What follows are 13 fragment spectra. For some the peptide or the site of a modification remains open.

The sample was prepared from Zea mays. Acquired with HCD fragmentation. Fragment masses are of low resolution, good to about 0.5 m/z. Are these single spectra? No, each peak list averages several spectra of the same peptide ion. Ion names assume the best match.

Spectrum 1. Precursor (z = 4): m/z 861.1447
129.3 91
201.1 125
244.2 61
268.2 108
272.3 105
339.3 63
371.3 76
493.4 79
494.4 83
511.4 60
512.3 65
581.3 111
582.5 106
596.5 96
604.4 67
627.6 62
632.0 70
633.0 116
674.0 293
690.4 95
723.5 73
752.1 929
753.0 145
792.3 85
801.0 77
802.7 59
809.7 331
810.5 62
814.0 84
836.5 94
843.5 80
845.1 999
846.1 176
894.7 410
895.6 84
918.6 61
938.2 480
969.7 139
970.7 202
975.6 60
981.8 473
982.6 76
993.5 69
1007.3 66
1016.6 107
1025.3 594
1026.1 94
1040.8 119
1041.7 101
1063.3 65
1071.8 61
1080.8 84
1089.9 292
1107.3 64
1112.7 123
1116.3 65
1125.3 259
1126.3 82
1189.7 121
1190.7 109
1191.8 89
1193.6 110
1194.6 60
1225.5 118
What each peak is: y2 (272.3), y5 (596.5), b13^2 (633.0), y13^2 (674.0), b7 (690.4), y14^2 (723.5), y15^2 (752.1), y16^2 (809.7), y17^2 (845.1), y18^2 (894.7), y19^2 (938.2), b20^2 (970.7), y20^2 (981.8), b10 (993.5), y21^2 (1025.3), y22-H2O^2 (1080.8), y22^2 or b34^3 (1089.9), y23-H2O^2 (1116.3), y23^2 (1125.3), y24^2 (1189.7), b12 (1193.6), b12 13C (1194.6), y25^2 (1225.5)
Plausible peptides:
* LNSSC[+57.0215]GASSEAEAESSSVADGVGEGAELGHAPRPR (confident)
Modified residues: carbamidomethylation on C5
Share of listed intensity explained: 64%

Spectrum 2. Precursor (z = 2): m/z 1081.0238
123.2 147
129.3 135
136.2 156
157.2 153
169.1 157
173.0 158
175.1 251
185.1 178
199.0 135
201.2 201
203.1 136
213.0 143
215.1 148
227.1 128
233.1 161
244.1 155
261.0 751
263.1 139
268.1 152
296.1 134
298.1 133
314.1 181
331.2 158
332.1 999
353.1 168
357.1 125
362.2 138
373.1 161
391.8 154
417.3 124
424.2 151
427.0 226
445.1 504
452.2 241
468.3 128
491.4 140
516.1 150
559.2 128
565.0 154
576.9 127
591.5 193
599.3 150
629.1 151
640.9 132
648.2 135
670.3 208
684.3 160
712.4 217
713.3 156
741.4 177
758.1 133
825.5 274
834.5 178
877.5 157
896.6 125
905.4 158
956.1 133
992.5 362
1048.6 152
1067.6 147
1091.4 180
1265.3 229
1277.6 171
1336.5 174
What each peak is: y2-H2O (203.1), a2 (233.1), b2 (261.0), b3-H2O (314.1), b3 (332.1), a4 (417.3), b4-H2O (427.0), b4 (445.1), b6 (599.3), a7 (684.3), b7 (712.4), b8 (825.5), b9 (896.6), y11 (1265.3), y12 (1336.5)
Plausible peptides:
* M[+15.9949]LAIPGLIAPSELQDEM[+15.9949]VDS (probable)
Modified residues: oxidation on M1 and oxidation on M17
Share of listed intensity explained: 36%

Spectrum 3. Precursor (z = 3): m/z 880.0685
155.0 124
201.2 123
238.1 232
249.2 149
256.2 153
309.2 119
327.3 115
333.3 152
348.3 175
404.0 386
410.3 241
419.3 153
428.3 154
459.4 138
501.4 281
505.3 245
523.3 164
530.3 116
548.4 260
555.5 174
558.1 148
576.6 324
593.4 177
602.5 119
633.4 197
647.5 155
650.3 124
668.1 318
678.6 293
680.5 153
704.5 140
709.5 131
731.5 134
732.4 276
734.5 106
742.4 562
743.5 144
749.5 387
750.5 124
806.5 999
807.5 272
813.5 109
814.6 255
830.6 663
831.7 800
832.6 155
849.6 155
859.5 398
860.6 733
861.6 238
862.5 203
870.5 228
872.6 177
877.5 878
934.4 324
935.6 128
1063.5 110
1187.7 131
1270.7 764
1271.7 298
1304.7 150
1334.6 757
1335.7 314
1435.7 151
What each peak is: a2 (238.1), b2-NH3 (249.2), y7^2 (404.0), b5-NH3 or y4-H2O (505.3), y4 (523.3), b6 or b13-H2O^2 (593.4), b13^2 (602.5), b7-NH3 (633.4), b7 (650.3), y13^2 (668.1), y14-H2O^2 or y6 (709.5), b8-H2O (731.5), b8-NH3 (732.4), b8 (749.5), b8 13C (750.5), y7 (806.5), y7 13C (807.5), b9-H2O or y8-H2O (859.5), b19-H2O^2 or y18-H2O^2 (872.6), y8 or b9 (877.5), y9 (934.4), y9 13C (935.6), y10 (1063.5), b14 (1304.7), y13 (1334.6), y13 13C (1335.7), y14 (1435.7)
Plausible peptides:
* QHGAQAGVQPGTATPSSEGAPGENM[+15.9949]SR (probable)
Modified residues: oxidation on M25
Share of listed intensity explained: 46%

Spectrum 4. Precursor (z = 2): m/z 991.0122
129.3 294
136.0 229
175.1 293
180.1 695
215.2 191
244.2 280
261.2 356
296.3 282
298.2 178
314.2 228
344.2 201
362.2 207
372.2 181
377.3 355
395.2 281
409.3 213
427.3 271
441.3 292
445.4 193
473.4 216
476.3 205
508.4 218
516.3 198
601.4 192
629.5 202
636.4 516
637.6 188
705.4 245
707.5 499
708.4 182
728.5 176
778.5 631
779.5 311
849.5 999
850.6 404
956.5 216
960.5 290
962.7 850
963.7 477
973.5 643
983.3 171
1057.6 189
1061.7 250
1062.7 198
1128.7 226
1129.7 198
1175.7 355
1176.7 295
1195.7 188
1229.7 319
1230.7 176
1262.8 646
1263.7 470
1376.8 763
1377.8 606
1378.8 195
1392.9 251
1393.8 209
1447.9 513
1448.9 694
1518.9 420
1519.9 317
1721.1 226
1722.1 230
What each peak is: y1 (175.1), b2-NH3 (244.2), b2 (261.2), b3-H2O (344.2), b3 (362.2), y3-H2O (377.3), y3 (395.2), b4-H2O (445.4), y4 (508.4), b5-H2O (516.3), y6 (636.4), y6 13C (637.6), y7 (707.5), y7 13C (708.4), y8 (778.5), y8 13C (779.5), y9 (849.5), y9 13C (850.6), y10 (962.7), y10 13C (963.7), y11 (1061.7), y11 13C (1062.7), y12 (1175.7), y12 13C (1176.7), y13 (1262.8), y13 13C (1263.7), y14 (1376.8), y14 13C (1377.8), y15 (1447.9), y16 (1518.9), y16 13C (1519.9), y18 (1721.1), y18 13C (1722.1)
Plausible peptides:
* LM[+15.9949]TTAANSNVLAAAGALGYR (confident)
Modified residues: oxidation on M2
Share of listed intensity explained: 61%

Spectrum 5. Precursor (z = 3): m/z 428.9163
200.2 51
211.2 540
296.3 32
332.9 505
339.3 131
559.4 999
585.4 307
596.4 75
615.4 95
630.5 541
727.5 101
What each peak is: y3-H2O (339.3), y5 (559.4), b5-NH3 (596.4)
Plausible peptides:
* LRDDLIAMPIK (possible)

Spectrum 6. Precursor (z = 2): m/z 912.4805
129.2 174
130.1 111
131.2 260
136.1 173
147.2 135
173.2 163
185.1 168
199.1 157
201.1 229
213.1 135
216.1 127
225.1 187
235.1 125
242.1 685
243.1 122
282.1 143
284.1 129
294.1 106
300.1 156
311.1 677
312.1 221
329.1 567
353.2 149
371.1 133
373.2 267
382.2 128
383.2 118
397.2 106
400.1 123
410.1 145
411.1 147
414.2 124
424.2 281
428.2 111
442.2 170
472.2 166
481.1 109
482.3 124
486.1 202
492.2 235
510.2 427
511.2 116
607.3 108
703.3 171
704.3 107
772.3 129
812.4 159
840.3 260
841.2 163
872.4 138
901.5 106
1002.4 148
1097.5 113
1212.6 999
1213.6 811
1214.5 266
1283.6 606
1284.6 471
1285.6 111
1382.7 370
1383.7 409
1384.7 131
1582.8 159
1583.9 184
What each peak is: y1 (147.2), b2-NH3 (225.1), b2 (242.1), b3-H2O (311.1), b3 (329.1), y3 (373.2), a4 (414.2), b4-H2O (424.2), b4 (442.2), y4 (510.2), y4 13C (511.2), y6 (772.3), y7 (901.5), y8 (1002.4), y9-H2O (1097.5), y10 (1212.6), y10 13C (1213.6), y11 (1283.6), y11 13C (1284.6), y12 (1382.7), y14 (1582.8), y14 13C (1583.9)
Plausible peptides:
* LQSIVAPLTEFDHPEK (confident)
Modified residues: none
Share of listed intensity explained: 54%
Organism: Zea mays

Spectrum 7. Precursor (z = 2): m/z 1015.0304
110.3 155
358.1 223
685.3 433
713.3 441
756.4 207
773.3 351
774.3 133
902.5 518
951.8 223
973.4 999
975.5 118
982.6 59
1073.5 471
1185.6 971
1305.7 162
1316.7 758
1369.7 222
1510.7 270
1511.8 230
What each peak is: a6 (685.3), b6 (713.3), y6 (773.3), y6 13C (774.3), y7 (902.5), y8 (973.4), y10 (1185.6), y11 (1316.7), y13 (1510.7), y13 13C (1511.8)
Plausible peptides:
* LLEYGHMLVAEQENVKR (probable)
Modified residues: none
Share of listed intensity explained: 74%
Organism: Zea mays

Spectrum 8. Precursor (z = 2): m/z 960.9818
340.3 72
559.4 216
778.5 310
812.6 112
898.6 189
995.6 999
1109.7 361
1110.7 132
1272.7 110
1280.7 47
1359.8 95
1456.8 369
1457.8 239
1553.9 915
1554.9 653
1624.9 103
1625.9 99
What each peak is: a4 (340.3), b8 (812.6), y8 (898.6), y9 (995.6), y10 (1109.7), y10 13C (1110.7), y11 (1272.7), y12 (1359.8), y13 (1456.8), y13 13C (1457.8), y14 (1553.9), y14 13C (1554.9), y15 (1624.9), y15 13C (1625.9)
Plausible peptides:
* PAQAPPSYNPPQQAAEVR (probable)
Modified residues: none
Share of listed intensity explained: 89%

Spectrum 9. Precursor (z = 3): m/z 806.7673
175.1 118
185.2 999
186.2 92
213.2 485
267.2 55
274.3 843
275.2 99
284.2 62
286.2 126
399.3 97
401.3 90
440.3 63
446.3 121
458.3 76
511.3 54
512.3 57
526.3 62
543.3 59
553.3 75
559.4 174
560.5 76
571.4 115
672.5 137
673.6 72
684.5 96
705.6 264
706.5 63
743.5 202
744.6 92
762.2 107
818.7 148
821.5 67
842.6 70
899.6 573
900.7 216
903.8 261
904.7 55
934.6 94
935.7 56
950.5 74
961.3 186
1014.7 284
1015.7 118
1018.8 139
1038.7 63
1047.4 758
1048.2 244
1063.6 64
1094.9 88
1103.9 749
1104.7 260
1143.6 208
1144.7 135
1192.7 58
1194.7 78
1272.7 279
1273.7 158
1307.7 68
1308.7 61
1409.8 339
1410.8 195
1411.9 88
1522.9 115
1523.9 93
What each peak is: y1 (175.1), a2 (185.2), b2 (213.2), y2 (274.3), y4 (446.3), y5 (559.4), y5 13C (560.5), y6 (672.5), y6 13C (673.6), y13^2 (705.6), y7 (743.5), y7 13C (744.6), y14^2 (762.2), y15^2 (818.7), y8 (842.6), y9 (899.6), y9 13C (900.7), y17^2 (903.8), y18^2 (961.3), y10 (1014.7), y19^2 (1018.8), y20^2 (1047.4), y21-H2O^2 (1094.9), y21^2 (1103.9), y11 (1143.6), y11 13C (1144.7), y12 (1272.7), y12 13C (1273.7), y13 (1409.8), y13 13C (1410.8), y14 (1522.9), y14 13C (1523.9)
Plausible peptides:
* LVIGDDGLLLHEEN[+0.9840]GVALLGDVR (confident)
Modified residues: deamidation on N14
Share of listed intensity explained: 76%

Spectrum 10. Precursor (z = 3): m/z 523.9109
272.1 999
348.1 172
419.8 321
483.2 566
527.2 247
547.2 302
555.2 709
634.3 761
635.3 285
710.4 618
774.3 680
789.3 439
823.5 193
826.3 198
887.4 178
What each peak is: y2 or b2 (272.1), y7^2 (419.8), y4 (547.2), y5 (634.3), y5 13C (635.3), b7 (789.3)
Plausible peptides:
* RDEAM[+15.9949]LGM[+15.9949]SM[+15.9949]KPR (probable)
Modified residues: oxidation on M5, oxidation on M8 and oxidation on M10
Share of listed intensity explained: 47%

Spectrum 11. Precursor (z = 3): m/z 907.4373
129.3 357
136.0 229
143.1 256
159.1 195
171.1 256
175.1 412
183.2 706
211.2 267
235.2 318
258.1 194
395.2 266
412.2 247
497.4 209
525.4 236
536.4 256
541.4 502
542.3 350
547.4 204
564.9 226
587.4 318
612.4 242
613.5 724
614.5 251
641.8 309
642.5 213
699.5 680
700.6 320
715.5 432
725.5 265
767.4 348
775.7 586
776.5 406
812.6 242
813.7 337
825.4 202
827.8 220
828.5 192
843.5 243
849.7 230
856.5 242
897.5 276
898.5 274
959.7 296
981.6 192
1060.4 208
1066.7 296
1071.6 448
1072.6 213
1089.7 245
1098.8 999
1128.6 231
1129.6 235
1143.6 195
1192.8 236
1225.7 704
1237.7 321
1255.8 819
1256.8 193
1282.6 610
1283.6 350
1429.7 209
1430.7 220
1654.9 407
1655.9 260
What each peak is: y1 (175.1), a2 (183.2), b2 (211.2), b5 (412.2), a6 (497.4), b6 (525.4), y9^2 (536.4), y10^2 (564.9), y5 (587.4), y11^2 (613.5), y12^2 (641.8), y6 (715.5), b16^2 or y7-H2O (825.4), y15^2 (827.8), y7 (843.5), b24^3 (849.7), y17^2 (981.6), b10 (1066.7), y9 (1071.6), y9 13C (1072.6), y19^2 (1098.8), y10 (1128.6), y11 (1225.7), y23^2 (1255.8), y12 (1282.6), y12 13C (1283.6), y13 (1429.7), y13 13C (1430.7), y15 (1654.9), y15 13C (1655.9)
Plausible peptides:
* PISGGIPHC[+57.0215]FPQFGPGPMQQHGFAR (confident)
Modified residues: carbamidomethylation on C9
Share of listed intensity explained: 53%

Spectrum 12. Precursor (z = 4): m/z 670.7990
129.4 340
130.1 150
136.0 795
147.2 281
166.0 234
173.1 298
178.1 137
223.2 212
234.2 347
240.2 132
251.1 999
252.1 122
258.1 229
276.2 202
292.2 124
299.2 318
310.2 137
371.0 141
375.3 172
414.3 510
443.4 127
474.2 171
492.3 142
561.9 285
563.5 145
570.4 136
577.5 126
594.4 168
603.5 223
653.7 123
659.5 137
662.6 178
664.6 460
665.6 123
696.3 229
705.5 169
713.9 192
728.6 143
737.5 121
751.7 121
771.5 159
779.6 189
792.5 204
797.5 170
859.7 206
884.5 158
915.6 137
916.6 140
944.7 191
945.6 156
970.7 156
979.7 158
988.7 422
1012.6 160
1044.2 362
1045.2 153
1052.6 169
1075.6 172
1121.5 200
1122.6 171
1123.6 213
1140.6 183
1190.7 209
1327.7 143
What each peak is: y1-H2O (129.4), imm. Y (136.0), y1 (147.2), a2 (223.2), b2 (251.1), y2 (276.2), y6^2 (371.0), y3 (375.3), b3 (414.3), y4 (474.2), b4 (577.5), y5 (603.5), y11^2 (664.6), b5 (705.5), y12^2 (713.9), y13^2 or y7-H2O (779.6), b6 (792.5), y7 (797.5), y14^2 (859.7), y15^2 (916.6), y8 (944.7), y17^2 (988.7), y18^2 (1052.6), y9 (1075.6), b9 (1123.6), y10 (1190.7), y11 (1327.7)
Plausible peptides:
* LHYYQSGNC[+57.0215]MVHDMFGHEVVEK (confident)
Modified residues: carbamidomethylation on C9
Share of listed intensity explained: 53%

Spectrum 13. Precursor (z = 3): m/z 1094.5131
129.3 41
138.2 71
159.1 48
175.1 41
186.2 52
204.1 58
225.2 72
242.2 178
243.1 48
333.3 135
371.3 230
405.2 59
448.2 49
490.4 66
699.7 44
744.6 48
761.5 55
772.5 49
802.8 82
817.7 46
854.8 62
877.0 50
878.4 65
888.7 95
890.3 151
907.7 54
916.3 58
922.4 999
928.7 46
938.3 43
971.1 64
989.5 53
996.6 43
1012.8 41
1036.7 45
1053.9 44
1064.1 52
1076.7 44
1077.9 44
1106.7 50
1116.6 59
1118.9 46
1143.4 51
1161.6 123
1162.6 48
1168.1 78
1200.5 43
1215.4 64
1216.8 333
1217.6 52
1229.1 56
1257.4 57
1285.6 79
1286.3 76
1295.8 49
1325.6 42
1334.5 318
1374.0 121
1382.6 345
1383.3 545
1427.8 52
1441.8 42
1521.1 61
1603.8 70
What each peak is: y1-H2O (129.3), imm. W (159.1), b2 (242.2), y2 (333.3), b3 (371.3), y3 (448.2), a4 (490.4), y6 (761.5), y17^2 (877.0), y28^3 (922.4), y8 (989.5), y19^2 (1036.7), y10 (1161.6), y10 13C (1162.6), y26^2 (1285.6), y27^2 (1334.5), y28^2 or b28^2 (1382.6), y13-NH3 (1427.8)
Plausible peptides:
* LQEFPPGGGNVGGYRPPGGPADGDVENQADWK (confident)
Modified residues: none
Share of listed intensity explained: 46%